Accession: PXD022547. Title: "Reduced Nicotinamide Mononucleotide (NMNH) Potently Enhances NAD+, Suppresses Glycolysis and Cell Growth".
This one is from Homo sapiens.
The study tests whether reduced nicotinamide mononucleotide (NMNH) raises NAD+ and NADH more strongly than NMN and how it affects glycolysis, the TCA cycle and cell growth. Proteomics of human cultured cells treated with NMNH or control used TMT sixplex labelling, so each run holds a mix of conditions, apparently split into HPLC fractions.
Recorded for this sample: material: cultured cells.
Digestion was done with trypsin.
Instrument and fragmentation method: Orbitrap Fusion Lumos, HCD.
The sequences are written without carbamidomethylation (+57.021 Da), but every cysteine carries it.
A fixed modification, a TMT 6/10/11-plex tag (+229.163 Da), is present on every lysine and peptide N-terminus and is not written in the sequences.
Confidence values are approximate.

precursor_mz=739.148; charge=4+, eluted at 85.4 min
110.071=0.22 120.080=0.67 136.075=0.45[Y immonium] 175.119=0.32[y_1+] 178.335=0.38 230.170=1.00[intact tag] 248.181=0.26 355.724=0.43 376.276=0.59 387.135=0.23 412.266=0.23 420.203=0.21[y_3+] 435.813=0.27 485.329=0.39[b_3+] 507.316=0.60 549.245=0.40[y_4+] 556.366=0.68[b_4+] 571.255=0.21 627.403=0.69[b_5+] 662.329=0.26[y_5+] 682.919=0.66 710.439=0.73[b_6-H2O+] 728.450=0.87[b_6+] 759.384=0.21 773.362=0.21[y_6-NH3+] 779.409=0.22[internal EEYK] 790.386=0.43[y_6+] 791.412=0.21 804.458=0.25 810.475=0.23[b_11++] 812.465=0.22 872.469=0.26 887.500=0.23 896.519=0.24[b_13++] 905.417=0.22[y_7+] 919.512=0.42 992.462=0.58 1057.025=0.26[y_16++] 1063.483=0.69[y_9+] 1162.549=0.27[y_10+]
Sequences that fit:
1) AALAATLEEYKATVASDQIEMNR, 99%
PTMs: only the fixed ones
Formula: C122[13C]8H215N31[15N]2O42S
Share of listed intensity explained: 55%
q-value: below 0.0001
Protein: Cytospin-A (SPECC1L, Q69YQ0)
Protein's organism: Homo sapiens
Precursor neutral mass: 2952.563 Da
Order taken from the database: A1-L3, E8-K11, A12-T13, A15-S16, M21-N22